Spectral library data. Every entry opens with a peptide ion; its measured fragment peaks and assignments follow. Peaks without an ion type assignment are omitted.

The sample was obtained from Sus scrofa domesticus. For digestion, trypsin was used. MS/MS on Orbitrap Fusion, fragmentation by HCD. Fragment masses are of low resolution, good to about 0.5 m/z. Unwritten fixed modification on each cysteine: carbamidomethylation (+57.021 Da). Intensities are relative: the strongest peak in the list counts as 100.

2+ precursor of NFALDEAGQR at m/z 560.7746
120.2=7 imm. F
157.1=5 y1-H2O
158.1=8 y1-NH3
175.1=24 y1
234.0=100 a2
245.1=11 b2-NH3
262.1=44 b2
315.2=14 b3-H2O
333.1=42 b3
360.2=12 y3
414.1=6 y4-NH3
431.1=26 y4
432.1=9 y4 iso1
542.2=7 y5-H2O
675.4=53 y6
676.3=17 y6 iso1
743.4=7 b7-H2O
788.5=72 y7
789.4=25 y7 iso1
859.5=100 y8
860.4=37 y8 iso1
Estimated probability: 99%